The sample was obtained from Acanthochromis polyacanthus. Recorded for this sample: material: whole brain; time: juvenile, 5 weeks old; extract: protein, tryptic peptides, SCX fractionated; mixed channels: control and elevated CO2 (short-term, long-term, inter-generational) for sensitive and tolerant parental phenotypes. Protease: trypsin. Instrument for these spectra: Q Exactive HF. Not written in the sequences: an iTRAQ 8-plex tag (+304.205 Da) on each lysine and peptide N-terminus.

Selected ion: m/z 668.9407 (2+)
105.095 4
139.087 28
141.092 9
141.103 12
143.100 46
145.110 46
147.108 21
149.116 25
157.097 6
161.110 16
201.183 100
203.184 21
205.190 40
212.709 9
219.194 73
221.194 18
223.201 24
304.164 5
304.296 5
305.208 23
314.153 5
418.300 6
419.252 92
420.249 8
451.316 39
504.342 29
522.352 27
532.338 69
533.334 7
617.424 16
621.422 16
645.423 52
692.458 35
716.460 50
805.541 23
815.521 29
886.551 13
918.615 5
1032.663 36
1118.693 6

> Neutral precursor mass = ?
It comes to 1335.867 Da, via (m/z − 1.00728) × 2.

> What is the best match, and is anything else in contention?
1. NLIAVAK	0.99

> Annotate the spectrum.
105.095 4 ?
139.087 28 ?
141.092 9 ?
141.103 12 ?
143.100 46 ?
145.110 46 ?
147.108 21 ?
149.116 25 ?
157.097 6 ?
161.110 16 ?
201.183 100 ?
203.184 21 ?
205.190 40 ?
212.709 9 ?
219.194 73 ?
221.194 18 ?
223.201 24 ?
304.164 5 ?
304.296 5 ?
305.208 23 ?
314.153 5 ?
418.300 6 ?
419.252 92 b1
420.249 8 ?
451.316 39 y1
504.342 29 a2
522.352 27 y2
532.338 69 b2
533.334 7 ?
617.424 16 a3
621.422 16 y3
645.423 52 b3
692.458 35 y4
716.460 50 b4
805.541 23 y5
815.521 29 b5
886.551 13 b6
918.615 5 y6
1032.663 36 ?
1118.693 6 ?

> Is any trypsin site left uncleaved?
Missed sites: 0.